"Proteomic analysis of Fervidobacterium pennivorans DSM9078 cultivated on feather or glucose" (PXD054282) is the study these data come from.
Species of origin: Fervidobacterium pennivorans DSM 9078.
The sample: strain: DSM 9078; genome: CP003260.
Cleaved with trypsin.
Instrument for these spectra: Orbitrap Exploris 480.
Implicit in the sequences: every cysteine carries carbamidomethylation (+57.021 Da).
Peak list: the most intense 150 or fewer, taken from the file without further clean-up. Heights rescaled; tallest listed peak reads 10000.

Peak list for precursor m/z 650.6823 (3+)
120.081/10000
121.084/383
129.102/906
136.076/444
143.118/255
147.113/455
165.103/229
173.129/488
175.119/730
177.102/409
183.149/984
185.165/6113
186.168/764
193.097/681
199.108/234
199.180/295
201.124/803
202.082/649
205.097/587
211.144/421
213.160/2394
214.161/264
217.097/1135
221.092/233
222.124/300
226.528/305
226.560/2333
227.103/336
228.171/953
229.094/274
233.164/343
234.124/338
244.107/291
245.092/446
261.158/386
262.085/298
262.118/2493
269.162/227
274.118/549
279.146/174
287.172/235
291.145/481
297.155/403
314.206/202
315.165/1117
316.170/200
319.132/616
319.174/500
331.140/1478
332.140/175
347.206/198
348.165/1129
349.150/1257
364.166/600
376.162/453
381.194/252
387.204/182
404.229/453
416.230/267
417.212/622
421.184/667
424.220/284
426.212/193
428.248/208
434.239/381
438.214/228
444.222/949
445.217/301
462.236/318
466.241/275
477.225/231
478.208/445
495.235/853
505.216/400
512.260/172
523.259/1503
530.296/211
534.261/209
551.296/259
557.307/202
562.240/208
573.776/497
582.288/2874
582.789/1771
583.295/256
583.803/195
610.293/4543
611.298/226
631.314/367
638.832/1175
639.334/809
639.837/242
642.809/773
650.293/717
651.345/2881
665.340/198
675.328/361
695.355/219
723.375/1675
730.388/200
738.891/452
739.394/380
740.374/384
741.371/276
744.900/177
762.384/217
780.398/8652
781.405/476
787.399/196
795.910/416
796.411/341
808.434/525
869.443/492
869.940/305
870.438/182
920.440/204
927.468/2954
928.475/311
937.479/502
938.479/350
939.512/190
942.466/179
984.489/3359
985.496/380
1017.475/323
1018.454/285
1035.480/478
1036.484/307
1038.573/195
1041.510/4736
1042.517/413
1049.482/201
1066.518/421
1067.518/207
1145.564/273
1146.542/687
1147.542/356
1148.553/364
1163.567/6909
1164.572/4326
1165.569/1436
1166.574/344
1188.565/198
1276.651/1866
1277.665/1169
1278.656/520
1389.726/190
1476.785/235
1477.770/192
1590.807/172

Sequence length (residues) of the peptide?
Residues: 16.

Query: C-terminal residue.
Lysine, i.e. K.

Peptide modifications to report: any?
No reportable modification.

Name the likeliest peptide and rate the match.
VIFNSILPEELRDYNK
ID confidence: 99%

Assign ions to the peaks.
immonium F = 120.081, immonium F isotope = 121.084, y1-H2O = 129.102, immonium Y = 136.076, y1 = 147.113, a2 = 185.165, a2 isotope = 186.168, b2 = 213.160, b2 isotope = 214.161, y2 = 261.158, int NSI-H2O = 297.155, int SIL = 314.206, int NSI = 315.165, int NSI isotope = 316.170, int FNS-H2O = 331.140, int FNS = 349.150, y3 = 424.220, int NSIL = 428.248, int IFNS = 462.236, y9-NH3++ = 573.776, y9++ = 582.288, y9++ isotope = 582.789, y9++ 2nd isotope = 583.295, y10++ = 638.832, y10++ isotope = 639.334, y10++ 2nd isotope = 639.837, y5 = 695.355, y12-NH3++ = 730.388, y12++ = 738.891, y12++ isotope = 739.394, y13-NH3++ = 787.399, y13++ = 795.910, y13++ isotope = 796.411, y6 = 808.434, y14++ = 869.443, y14++ isotope = 869.940, y14++ 2nd isotope = 870.438, y7-NH3 = 920.440, y7 = 937.479, y7 isotope = 938.479, y8-NH3 = 1049.482, y8 = 1066.518, y8 isotope = 1067.518, y9-H2O = 1145.564, y9-NH3 = 1146.542, y9-NH3 isotope = 1147.542, y9-NH3 2nd isotope = 1148.553, y9 = 1163.567, y9 isotope = 1164.572, y9 2nd isotope = 1165.569, y9 3rd isotope = 1166.574, y10 = 1276.651, y10 isotope = 1277.665, y11 = 1389.726, y12 = 1476.785, y13 = 1590.807

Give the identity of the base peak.
For m/z 120.081, the assignment is immonium F: the immonium ion of phenylalanine.

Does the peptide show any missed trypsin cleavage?
1 left uncut: after R12.